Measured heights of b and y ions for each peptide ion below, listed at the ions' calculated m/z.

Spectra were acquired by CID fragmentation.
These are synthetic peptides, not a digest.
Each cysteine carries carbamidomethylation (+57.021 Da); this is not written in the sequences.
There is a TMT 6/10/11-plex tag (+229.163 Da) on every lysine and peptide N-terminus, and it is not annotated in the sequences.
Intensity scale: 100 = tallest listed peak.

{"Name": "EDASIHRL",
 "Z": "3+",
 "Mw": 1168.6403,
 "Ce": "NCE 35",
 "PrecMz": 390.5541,
 "mz_values": [132.102,213.135,269.677,288.203,313.193,348.711,359.213,406.225,425.262,441.730,474.240,519.780,538.346,545.277,625.378,632.309,745.393],
 "intensity_values": [1,23,22,13,33,84,7,2,100,7,81,5,25,28,7,44,7],
 "annotation": ["y1","y3²⁺","y4²⁺","y2","y5²⁺","y6²⁺","b1","y7²⁺","y3","b6²⁺","b2","b7²⁺","y4","b3","y5","b4","b5"]}

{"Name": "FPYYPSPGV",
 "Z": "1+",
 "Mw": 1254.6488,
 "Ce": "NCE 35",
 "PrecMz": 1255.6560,
 "mz_values": [377.239,456.245,474.291,619.309,637.355,800.418,879.425,897.471,984.503,1138.577],
 "intensity_values": [10,11,2,9,26,100,38,3,39,5],
 "annotation": ["b1","y5","b2","y6","b3","b4","y8","b5","b6","b8"]}

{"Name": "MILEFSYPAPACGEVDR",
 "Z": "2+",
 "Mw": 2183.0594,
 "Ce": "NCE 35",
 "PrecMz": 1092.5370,
 "mz_values": [361.211,389.214,474.295,487.722,575.278,587.379,661.296,716.421,735.309,799.351,806.346,855.893,863.490,903.399,912.435,950.522,974.436,1071.489,1113.585,1234.552,1281.675,1321.584,1449.765,1468.653,1597.695,1609.796,1710.779,1795.860,1823.863,1894.928],
 "intensity_values": [15,2,31,3,4,22,3,83,3,2,6,6,60,44,3,72,26,100,30,49,22,37,4,48,13,2,23,4,10,1],
 "annotation": ["b1","y3","b2","y9²⁺","y5","b3","y12²⁺","b4","y6","y14²⁺","y7","y15²⁺","b5","y8","y16²⁺","b6","y9","y10","b7","y11","b9","y12","b11","y13","y14","b12","y15","b14","y16","b15"]}

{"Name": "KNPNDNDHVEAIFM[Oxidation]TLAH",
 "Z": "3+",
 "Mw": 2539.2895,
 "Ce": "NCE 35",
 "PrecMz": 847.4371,
 "mz_values": [340.198,351.239,399.766,441.246,514.300,571.322,587.428,588.281,628.835,642.824,697.365,700.337,701.471,735.349,746.899,757.359,798.524,811.420,814.872,903.481,919.471,920.420,977.015,1027.594,1048.513,1050.533,1101.057,1147.582,1157.599,1193.117,1256.664,1284.641,1393.722,1513.710],
 "intensity_values": [2,4,22,2,38,4,7,4,76,9,47,20,13,11,29,13,7,42,18,64,7,2,31,18,13,13,7,9,31,100,13,9,4,4],
 "annotation": ["y3","b2²⁺","b3²⁺","y4","b5²⁺","b6²⁺","b1","y5","b7²⁺","y11²⁺","b8²⁺","y12²⁺","b2","y6","b9²⁺","y13²⁺","b3","b10²⁺","y14²⁺","b12²⁺","y8","y16²⁺","b13²⁺","b5","y9","b14²⁺","b15²⁺","y10","b16²⁺","b17²⁺","b7","y11","b8","y13"]}